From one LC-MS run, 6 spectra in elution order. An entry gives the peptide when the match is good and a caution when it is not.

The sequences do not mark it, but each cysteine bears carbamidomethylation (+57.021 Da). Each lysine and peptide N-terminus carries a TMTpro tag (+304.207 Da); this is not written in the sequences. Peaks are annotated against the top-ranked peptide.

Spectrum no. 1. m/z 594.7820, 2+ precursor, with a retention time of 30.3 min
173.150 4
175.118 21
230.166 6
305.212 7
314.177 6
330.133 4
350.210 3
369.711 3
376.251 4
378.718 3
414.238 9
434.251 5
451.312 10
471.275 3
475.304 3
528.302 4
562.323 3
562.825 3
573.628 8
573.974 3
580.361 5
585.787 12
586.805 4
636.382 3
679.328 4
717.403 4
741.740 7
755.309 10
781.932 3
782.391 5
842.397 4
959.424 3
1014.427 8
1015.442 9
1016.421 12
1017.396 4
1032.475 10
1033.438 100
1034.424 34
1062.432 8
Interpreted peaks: 175.118 y1, 755.309 y7, 434.251 b1, 679.328 b4, 842.397 b5, 305.212 whole tag
Possible identities:
1. EGMGYGDR (prob. 70%)

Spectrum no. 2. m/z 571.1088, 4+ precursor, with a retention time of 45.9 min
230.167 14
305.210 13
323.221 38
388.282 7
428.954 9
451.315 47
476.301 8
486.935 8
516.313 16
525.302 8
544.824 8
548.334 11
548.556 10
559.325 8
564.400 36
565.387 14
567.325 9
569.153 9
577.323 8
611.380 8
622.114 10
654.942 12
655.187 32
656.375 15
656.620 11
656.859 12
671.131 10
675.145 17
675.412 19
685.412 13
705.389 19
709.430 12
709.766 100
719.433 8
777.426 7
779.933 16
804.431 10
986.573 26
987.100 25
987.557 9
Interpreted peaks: nothing assigned
Possible identities: no reliable match

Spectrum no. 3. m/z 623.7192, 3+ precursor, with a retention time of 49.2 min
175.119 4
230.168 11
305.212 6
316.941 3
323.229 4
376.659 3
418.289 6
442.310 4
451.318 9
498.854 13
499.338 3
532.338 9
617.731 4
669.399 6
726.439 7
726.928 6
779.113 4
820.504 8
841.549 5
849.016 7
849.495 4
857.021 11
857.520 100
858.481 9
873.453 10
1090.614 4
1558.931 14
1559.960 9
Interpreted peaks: 451.318 y1, 442.310 y2++, 498.854 y3++, 726.439 y7++, 418.289 b1, 532.338 b2, 873.453 b5, 617.731 prec-H2O+++, 305.212 whole tag
Possible identities:
1. LNPEDIKK (prob. 90%)
Matched intensity: 24%
Bonds covered: 5 of 7
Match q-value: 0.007
Order taken from the database: P3-D5

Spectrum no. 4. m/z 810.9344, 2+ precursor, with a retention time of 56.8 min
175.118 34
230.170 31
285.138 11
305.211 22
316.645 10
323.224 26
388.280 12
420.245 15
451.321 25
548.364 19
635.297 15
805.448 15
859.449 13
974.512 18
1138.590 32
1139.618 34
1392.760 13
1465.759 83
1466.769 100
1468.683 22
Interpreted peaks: nothing assigned
Possible identities: none found

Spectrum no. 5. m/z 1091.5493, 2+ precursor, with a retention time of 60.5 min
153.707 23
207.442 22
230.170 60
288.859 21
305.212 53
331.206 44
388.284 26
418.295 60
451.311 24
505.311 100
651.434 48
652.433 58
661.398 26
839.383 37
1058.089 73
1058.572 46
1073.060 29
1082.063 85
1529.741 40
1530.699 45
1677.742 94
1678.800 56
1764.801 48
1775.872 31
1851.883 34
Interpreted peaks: nothing assigned
Possible identities: no peptide assigned

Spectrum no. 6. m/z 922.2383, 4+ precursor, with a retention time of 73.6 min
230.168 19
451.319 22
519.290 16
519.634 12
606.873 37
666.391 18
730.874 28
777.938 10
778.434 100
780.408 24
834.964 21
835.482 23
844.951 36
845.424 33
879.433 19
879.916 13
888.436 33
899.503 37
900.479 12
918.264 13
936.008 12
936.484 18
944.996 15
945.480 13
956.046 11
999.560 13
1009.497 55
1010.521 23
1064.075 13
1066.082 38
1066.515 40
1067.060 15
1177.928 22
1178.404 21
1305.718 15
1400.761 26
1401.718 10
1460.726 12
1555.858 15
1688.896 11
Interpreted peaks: 451.319 y1, 606.873 y5++, 1555.858 y8, 778.434 y8++, 519.290 y8+++, 834.964 y9++, 899.503 y10++, 956.046 y11++, 999.560 y12++, 1064.075 y13++, 1460.726 b10, 730.874 b10++, 780.408 b11++, 844.951 b12++, 888.436 b13++, 944.996 b14++, 1009.497 b15++, 1401.718 y20-H2O++, 879.433 b13-H2O++, 879.916 b13-NH3++, 936.484 b14-NH3++
Possible identities:
1. IREYFGGFGEVESIELPMDNKTNK (prob. 90%)
Matched intensity: 59%
Bonds covered: 9 of 23
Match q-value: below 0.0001
Order taken from the database: I1-E10, P17-D19, N20-N23

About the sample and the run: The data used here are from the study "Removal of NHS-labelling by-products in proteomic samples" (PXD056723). The study covers Homo sapiens and Bos taurus. Sample details: strain: Expi293; material: cell line tryptic peptides; treatment: Tris quench. The proteins had been digested by trypsin. The fragmentation method was HCD, and the measurements were made on Orbitrap Ascend.